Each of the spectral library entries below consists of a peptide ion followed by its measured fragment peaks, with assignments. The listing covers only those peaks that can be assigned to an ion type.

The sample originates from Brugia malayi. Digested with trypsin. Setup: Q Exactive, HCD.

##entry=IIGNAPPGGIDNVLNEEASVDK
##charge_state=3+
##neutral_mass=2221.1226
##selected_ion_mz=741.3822
102.05 / 20 imm. E
129.10 / 42 y1-18
130.09 / 34 y1-17
141.10 / 25 internal AP-28
147.11 / 43 y1
155.08 / 19 internal PG
169.10 / 25 internal AP
172.07 / 30 internal GN
199.18 / 91 a2
212.10 / 28 internal PGG
227.17 / 36 b2
228.13 / 23 internal LN
230.08 / 27 internal DN
243.11 / 32 internal GNA
244.09 / 32 internal NE
262.14 / 72 y2
309.15 / 21 internal PPGG
356.19 / 41 internal IGNA
361.21 / 20 y3
422.24 / 21 internal PPGGI
440.21 / 27 internal PGGID
448.24 / 39 y4
469.28 / 53 b5
519.27 / 38 y5
537.26 / 58 internal PPGGID
648.32 / 23 y6
777.36 / 24 y7
877.43 / 44 y17^2+
891.40 / 81 y8
1004.49 / 100 y9
1119.58 / 28 b12
$$$$
How sure: secure, 99%

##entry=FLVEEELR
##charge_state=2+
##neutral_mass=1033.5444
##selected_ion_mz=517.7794
102.06 / 6 imm. E
112.09 / 2 imm. R-17
120.08 / 100 imm. F
158.09 / 9 y1-17
175.12 / 16 y1
185.16 / 5 internal LV-28
201.12 / 9 internal VE-28
213.16 / 3 internal LV
229.12 / 8 internal VE
231.10 / 4 internal EE-28
233.16 / 45 a2
241.08 / 6 internal EE-18
259.09 / 5 internal EE
261.16 / 19 b2
271.18 / 4 y2-17
288.20 / 16 y2
358.16 / 2 internal VEE
417.24 / 5 y3
546.29 / 11 y4
657.32 / 3 y5-18
675.33 / 25 y5
774.40 / 52 y6
887.48 / 6 y7
$$$$
How sure: secure, 99%

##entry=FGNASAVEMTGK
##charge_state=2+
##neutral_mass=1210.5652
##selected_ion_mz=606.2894
102.05 / 4 imm. E
120.08 / 100 imm. F
129.10 / 21 y1-18
130.09 / 9 y1-17
141.07 / 4 internal AS-18
143.12 / 5 internal AV-28
147.11 / 11 y1
159.08 / 6 internal AS
171.11 / 4 internal AV
172.07 / 4 internal GN
177.10 / 7 a2
204.13 / 14 y2
205.10 / 13 b2
229.12 / 5 internal VE
258.14 / 13 internal SAV
305.18 / 15 y3
319.14 / 17 b3
362.18 / 4 a4
390.18 / 6 b4
436.22 / 9 y4
565.26 / 10 y5
597.78 / 7 parent-17^2+
664.33 / 9 y6
735.37 / 16 y7
822.40 / 28 y8
893.44 / 10 y9
1007.48 / 4 y10
1064.50 / 8 y11
$$$$
How sure: secure, 99%

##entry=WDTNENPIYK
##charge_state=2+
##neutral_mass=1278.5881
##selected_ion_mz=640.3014
102.06 / 7 imm. E
129.10 / 35 y1-18
130.09 / 22 y1-17
136.08 / 33 imm. Y
147.11 / 27 y1
159.09 / 100 imm. W
183.15 / 25 internal PI-28
211.14 / 14 internal PI
216.10 / 12 internal TN
226.08 / 9 internal NE-18
244.09 / 14 internal NE
302.11 / 14 b2
310.18 / 37 y2
520.31 / 33 y4
629.22 / 7 b5-17
631.79 / 25 parent-17^2+
634.35 / 13 y5
763.40 / 9 y6
877.44 / 9 y7
978.49 / 31 y8
1093.51 / 17 y9
$$$$
How sure: secure, 99%

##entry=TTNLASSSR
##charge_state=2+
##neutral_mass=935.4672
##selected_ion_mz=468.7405
112.09 / 11 imm. R-17
131.08 / 14 internal AS-28
141.07 / 12 internal AS-18
158.09 / 27 y1-17
159.08 / 14 internal AS
175.11 / 41 a2
175.12 / 42 y1
185.09 / 25 b2-18
200.14 / 31 internal NL-28
203.10 / 29 b2
216.10 / 15 internal TN
228.13 / 16 internal NL
245.12 / 16 y2-17
262.15 / 9 y2
299.13 / 10 b3-18
317.15 / 12 b3
332.16 / 10 y3-17
349.18 / 12 y3
436.21 / 50 y4
507.25 / 100 y5
620.34 / 34 y6
717.35 / 13 y7-17
734.38 / 71 y7
$$$$
How sure: secure, 99%